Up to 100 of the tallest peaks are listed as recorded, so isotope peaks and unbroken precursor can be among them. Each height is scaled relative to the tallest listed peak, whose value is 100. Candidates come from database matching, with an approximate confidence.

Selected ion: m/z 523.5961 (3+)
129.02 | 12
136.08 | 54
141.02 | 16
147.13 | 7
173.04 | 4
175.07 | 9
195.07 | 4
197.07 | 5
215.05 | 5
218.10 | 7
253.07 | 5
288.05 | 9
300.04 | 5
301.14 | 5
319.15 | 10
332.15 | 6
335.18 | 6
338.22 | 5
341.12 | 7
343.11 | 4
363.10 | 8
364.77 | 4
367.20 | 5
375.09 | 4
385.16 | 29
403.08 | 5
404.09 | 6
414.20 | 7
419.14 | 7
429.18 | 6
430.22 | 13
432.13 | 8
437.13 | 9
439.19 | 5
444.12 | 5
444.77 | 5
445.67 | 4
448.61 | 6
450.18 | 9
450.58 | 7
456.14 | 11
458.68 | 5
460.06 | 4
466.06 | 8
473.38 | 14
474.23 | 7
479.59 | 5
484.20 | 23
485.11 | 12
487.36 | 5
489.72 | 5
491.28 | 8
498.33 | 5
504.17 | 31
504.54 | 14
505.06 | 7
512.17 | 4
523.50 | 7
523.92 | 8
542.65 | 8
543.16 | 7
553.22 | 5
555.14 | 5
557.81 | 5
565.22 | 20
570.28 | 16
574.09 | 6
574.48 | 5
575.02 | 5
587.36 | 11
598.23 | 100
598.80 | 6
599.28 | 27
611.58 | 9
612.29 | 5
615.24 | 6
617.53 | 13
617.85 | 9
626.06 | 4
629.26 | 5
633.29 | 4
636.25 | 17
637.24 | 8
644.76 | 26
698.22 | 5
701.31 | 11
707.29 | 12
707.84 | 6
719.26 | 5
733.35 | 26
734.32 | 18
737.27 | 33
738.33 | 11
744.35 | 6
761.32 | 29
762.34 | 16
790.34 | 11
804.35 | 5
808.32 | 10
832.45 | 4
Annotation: y1 at 147.13 | y2 at 218.10 | y3 at 319.15 | y4 at 450.18 | y5 at 565.22 | y6 at 636.25 | y7 at 737.27 | y8 at 808.32 | y10²⁺ at 543.16 | y13²⁺ at 707.29 | b3 at 385.16 | b4 at 484.20 | b5 at 598.23 | b6 at 761.32 | b7 at 832.45 | y3-H2O at 301.14 | y4-H2O at 432.13 | y8-H2O at 790.34 | a5 at 570.28 | a6 at 733.35 | a1 or y1-H2O at 129.02 | imm(Y) at 136.08 | y6+i at 637.24 | y7+i at 738.33 | b6+i at 762.34
Assignment: RVEVNYATADMTAK (confidence 99%)
Modifications: none
Elemental formula: C66H109N19O23S
Precursor error: +0.0 ppm
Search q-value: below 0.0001
Protein: Na-Ca exchanger/integrin-beta4 (Tery_0666, Q118G9)
Residues: 695-708
Protein's organism: Trichodesmium erythraeum

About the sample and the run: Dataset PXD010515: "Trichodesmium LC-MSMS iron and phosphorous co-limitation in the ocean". Origin (species): Trichodesmium erythraeum IMS101. Trichodesmium erythraeum IMS101 was grown under replete, iron-limited, phosphorus-limited and Fe/P co-limited conditions. Cell lines had been selected under 380 or 750 ppm CO2 for about 7 years. The study compares label-free proteomes across nutrient and CO2 treatments with three biological replicates each. Experimental condition: strain: IMS101. The enzyme used for digestion was trypsin. Mass spectrometer: Orbitrap Fusion. Expect fragment mass errors of up to 0.5 m/z.